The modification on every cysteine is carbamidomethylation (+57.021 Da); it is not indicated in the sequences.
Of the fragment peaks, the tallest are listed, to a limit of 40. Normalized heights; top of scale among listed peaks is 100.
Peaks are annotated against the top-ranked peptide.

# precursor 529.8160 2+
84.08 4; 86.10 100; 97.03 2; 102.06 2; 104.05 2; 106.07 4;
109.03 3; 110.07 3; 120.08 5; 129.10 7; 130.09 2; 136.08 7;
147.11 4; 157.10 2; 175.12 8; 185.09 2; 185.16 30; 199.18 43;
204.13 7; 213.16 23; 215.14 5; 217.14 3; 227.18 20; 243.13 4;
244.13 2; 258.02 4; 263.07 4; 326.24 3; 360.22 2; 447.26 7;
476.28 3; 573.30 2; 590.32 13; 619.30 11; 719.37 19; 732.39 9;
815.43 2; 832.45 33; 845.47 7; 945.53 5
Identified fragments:
* 175.12 = y1
* 476.28 = y4
* 590.32 = y5
* 719.37 = y6
* 832.45 = y7
* 945.53 = y8
* 227.18 = b2
* 573.30 = y5-NH3
* 199.18 = a2
* 215.14 = internal TI
* 243.13 = internal LE
* 86.10 = L/I immonium
* 102.06 = E immonium
Peptide call: LLLENSTIR
Probability correct: 99%
Calculated monoisotopic mass: 1057.6132 Da
Error: +4.0 ppm
Explained intensity: 62%
Backbone bonds with an ion: 6 of 8
Measured neutral mass: 1057.617 Da
Residues the ladder does not order: S6-I8

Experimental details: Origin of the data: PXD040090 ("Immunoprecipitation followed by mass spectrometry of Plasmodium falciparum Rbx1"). Organism: Plasmodium falciparum 3D7. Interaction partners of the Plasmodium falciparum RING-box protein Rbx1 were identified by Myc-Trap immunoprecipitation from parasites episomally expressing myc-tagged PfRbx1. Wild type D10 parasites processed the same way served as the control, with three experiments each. Recorded for this sample: treatment: Myc-Trap immunoprecipitation; extract: anti-Myc immunoprecipitate eluate. Proteolytic enzyme: trypsin. Peptides were fragmented with HCD and the spectra were recorded on Q Exactive HF.